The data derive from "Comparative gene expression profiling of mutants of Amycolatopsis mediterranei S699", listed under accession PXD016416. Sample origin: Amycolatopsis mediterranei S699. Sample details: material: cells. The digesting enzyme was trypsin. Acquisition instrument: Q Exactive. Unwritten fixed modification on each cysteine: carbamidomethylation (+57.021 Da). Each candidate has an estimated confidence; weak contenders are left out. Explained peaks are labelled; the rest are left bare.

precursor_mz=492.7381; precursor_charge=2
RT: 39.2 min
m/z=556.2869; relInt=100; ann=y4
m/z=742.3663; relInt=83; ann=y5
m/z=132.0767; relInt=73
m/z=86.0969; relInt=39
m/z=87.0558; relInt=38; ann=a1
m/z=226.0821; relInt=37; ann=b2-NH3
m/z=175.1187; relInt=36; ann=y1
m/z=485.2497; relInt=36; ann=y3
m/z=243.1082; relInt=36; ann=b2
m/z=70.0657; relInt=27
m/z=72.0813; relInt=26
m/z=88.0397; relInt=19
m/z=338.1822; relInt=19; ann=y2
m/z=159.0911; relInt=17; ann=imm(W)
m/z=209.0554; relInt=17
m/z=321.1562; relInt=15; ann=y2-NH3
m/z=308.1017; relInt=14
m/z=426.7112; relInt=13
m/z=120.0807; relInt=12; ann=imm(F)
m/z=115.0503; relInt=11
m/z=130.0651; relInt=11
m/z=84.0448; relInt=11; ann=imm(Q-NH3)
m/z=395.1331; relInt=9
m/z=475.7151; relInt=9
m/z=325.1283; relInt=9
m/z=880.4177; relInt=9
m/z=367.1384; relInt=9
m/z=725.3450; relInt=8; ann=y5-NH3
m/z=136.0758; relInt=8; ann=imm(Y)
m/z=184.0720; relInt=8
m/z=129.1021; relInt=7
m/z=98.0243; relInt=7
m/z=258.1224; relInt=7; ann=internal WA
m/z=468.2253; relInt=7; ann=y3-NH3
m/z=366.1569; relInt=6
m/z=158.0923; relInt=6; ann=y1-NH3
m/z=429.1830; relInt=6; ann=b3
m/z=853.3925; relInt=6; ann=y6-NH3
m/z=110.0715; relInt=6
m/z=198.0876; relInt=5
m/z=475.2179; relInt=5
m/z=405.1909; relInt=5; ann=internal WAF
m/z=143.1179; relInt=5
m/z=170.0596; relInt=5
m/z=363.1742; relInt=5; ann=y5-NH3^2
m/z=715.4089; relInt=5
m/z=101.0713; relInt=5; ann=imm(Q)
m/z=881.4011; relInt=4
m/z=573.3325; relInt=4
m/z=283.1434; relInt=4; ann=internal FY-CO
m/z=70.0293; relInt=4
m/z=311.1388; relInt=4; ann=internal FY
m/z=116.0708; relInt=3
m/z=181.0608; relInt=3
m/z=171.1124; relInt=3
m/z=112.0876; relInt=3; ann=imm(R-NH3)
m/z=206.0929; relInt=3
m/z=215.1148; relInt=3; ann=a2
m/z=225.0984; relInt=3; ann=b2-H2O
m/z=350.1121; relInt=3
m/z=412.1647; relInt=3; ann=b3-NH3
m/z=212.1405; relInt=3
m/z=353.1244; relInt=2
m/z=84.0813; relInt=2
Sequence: NQWAFYR - high, 99%
PTMs: none
Molecular formula: C47H61N13O11
Theoretical neutral mass: 983.4613 Da
Share of listed intensity explained: 57%
Cleavages seen: 5 of 6
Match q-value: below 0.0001
Source protein: Hydrolase (RAM_34090, A0A9R0P329)
Taxon: Amycolatopsis mediterranei
Stretches of unproven order: N1-Q2